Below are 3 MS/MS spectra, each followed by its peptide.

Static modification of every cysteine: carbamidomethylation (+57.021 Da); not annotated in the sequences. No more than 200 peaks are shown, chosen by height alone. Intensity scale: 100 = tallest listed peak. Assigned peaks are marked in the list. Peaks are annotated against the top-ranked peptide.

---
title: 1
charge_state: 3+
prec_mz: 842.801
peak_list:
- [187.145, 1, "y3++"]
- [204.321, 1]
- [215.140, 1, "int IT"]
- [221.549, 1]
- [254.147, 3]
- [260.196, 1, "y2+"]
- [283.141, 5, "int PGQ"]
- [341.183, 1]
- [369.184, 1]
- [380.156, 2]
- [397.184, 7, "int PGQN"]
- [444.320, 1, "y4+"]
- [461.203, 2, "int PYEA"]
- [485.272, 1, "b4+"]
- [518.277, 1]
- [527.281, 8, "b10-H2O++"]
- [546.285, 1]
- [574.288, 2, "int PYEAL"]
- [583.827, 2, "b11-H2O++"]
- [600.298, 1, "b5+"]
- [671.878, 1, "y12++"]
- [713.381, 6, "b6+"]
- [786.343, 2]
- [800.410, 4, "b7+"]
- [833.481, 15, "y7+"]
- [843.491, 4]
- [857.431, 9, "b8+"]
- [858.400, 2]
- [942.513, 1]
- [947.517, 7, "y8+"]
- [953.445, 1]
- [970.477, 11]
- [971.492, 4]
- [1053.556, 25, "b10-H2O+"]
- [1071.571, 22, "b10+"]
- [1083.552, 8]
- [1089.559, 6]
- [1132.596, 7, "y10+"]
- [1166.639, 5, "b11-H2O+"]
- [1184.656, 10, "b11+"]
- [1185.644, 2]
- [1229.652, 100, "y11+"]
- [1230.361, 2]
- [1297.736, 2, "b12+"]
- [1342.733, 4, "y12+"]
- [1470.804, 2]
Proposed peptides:
#1 NKLEDLSGITILPGQNPYEALIK, probability 0.99

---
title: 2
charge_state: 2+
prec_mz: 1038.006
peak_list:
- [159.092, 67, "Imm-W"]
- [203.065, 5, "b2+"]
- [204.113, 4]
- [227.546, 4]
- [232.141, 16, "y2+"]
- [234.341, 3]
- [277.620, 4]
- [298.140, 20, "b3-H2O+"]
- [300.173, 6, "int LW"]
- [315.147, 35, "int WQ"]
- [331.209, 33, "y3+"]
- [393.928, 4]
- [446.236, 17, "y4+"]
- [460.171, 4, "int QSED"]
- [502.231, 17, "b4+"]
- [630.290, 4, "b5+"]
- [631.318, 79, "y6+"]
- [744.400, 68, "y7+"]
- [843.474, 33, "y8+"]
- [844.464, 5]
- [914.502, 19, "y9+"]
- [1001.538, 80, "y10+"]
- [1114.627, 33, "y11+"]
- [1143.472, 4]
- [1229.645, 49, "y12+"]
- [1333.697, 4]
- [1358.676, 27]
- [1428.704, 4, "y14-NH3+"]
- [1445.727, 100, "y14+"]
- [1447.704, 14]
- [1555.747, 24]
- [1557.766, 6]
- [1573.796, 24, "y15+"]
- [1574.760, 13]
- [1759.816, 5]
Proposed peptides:
#1 DSLWQSEDLSAVIGQDVGR, probability 0.99

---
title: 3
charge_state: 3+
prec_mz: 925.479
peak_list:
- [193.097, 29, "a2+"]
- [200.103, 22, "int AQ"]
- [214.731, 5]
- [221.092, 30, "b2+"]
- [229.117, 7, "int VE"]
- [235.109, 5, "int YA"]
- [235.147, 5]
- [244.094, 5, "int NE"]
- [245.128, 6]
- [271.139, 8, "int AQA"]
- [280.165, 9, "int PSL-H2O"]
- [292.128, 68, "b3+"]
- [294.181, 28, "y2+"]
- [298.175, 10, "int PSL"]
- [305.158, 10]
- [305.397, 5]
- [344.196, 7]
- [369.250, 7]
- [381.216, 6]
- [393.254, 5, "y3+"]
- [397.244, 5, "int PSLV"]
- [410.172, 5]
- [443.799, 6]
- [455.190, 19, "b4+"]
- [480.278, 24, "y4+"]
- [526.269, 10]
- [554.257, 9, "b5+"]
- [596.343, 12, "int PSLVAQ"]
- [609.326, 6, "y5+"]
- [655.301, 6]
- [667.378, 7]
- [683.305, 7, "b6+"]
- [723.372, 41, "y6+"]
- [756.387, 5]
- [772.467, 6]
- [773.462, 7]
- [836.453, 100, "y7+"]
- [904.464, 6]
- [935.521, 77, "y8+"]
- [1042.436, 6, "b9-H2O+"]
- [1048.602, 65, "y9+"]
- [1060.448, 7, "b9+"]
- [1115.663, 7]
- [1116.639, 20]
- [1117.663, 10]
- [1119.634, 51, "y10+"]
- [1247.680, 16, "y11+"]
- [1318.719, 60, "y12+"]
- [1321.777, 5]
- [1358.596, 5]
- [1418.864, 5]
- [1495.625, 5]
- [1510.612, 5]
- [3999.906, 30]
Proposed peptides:
#1 GYAYVEFTEPSLVAQALVLNESVFK, probability 0.99

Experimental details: This sample is of Verticillium dahliae JR2 origin. Digest: trypsin. For these measurements the instrument was Q Exactive HF. The peak lists were processed by MaxQuant, which moves fragments of known charge to their 1+ m/z.